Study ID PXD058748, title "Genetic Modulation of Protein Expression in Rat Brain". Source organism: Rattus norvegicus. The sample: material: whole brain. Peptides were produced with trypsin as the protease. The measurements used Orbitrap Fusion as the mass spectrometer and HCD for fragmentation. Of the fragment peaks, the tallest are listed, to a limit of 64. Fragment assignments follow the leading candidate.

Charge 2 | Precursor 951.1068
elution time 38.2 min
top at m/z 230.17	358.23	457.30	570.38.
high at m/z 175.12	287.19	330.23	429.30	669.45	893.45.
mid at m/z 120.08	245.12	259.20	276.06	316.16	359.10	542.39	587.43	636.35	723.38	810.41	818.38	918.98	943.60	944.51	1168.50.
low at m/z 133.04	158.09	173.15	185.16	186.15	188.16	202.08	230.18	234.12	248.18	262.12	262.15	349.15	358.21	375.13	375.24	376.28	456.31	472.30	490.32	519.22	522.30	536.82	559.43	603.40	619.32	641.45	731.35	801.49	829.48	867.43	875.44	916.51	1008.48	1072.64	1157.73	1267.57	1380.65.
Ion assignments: 376.28 -> y1 +K(tmt); 490.32 -> y2 +N; 603.40 -> y3 +L; 587.43 -> b1 +(tmt)-K(tmt); 943.60 -> b4 +LQD; 1072.64 -> b5 +E; 536.82 -> b5²⁺; 559.43 -> a1; 230.17 -> tag ion
Likeliest peptide: (tmt)-K(tmt)LQDELLLNK(tmt) (prob. 0.90)
Molecular formula: C78[13C]12H156N17[15N]3O23
Precursor error: +1.3 ppm
Share of listed intensity explained: 14%
Backbone bonds with an ion: 6 of 9
Observed mass: 1900.199 Da
Order not shown by the fragments: L2-D4